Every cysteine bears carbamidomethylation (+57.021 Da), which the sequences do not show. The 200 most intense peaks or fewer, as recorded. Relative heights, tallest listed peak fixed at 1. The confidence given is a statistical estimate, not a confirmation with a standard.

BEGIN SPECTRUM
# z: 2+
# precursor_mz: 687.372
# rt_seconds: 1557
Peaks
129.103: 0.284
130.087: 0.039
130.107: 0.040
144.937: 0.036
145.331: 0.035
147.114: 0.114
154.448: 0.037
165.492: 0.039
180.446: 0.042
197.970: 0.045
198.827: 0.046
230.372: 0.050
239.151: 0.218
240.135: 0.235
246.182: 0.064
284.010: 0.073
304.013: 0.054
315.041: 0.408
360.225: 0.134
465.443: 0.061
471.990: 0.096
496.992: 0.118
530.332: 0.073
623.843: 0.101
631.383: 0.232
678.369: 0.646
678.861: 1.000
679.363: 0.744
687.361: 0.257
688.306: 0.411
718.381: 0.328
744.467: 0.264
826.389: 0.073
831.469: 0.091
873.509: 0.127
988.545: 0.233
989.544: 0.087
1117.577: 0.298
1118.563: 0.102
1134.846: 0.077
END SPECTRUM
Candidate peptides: {"QKEDELTAVNVK": "99%"}
Monoisotopic mass: 1372.7198 Da
Share of listed intensity explained: 66%
Cleavages seen: 9 of 11
Protein match: Mediator of RNA polymerase II transcription subunit 12-like protein (MED12L, Q86YW9)
Protein positions: 31-42
Taxon: Homo sapiens
Precursor neutral mass: 1372.729 Da
Order taken from the database: Q1-K2, A8-V9
Peak annotations:
- 129.103: y1-H2O
- 130.087: y1-NH3
- 130.107: y1-H2O iso1
- 147.114: y1
- 239.151: b2-H2O
- 240.135: b2-NH3
- 246.182: y2
- 360.225: y3
- 530.332: y5
- 631.383: y6
- 678.369: p-H2O^2
- 678.861: p-NH3^2
- 679.363: p-NH3^2 iso1
- 744.467: y7
- 826.389: b7-H2O
- 873.509: y8
- 988.545: y9
- 989.544: y9 iso1
- 1117.577: y10

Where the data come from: Source organism: Homo sapiens. Cleavage enzyme: trypsin. Fragmentation: HCD.